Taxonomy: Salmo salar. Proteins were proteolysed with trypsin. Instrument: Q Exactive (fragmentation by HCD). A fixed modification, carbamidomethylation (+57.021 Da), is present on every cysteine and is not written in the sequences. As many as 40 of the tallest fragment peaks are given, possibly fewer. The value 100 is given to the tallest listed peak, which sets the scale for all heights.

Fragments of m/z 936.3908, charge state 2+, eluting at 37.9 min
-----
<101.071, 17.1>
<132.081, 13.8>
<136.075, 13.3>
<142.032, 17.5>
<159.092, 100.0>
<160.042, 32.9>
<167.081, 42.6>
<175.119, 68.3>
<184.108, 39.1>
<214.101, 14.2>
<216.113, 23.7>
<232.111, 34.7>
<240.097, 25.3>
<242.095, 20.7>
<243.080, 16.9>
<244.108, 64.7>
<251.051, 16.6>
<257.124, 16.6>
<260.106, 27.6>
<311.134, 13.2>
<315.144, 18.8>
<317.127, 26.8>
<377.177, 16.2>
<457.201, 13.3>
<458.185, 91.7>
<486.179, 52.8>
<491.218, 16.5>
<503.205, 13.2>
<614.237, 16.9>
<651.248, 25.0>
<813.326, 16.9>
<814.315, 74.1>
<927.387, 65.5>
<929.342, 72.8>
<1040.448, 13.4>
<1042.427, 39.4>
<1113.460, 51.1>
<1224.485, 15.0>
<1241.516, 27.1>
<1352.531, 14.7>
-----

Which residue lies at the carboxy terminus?
Arginine (R)

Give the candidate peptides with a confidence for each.
QMGWQQALDYCNSDR
Assignment confidence: 0.99
Lower-ranked matches: none

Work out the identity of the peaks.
{"y1 +R": 175.119, "y3 +SD": 377.177, "y4 +N": 491.218, "y5 +C": 651.248, "y6 +Y": 814.315, "y7 +D": 929.342, "y8 +L": 1042.427, "y9 +A": 1113.460, "y10 +Q": 1241.516, "b2 +QM": 260.106, "b3 +G": 317.127, "b4 +W": 503.205, "y10-NH3": 1224.485, "b2-H2O": 242.095, "b2-NH3": 243.080, "b4-NH3": 486.179, "b5-NH3": 614.237, "b7-NH3": 813.326, "a1": 101.071, "a2": 232.111, "parent-H2O^2": 927.387, "int GW-CO": 216.113, "int GW": 244.108, "int QQ": 257.124, "int WQ": 315.144, "immonium Y": 136.075, "immonium W": 159.092}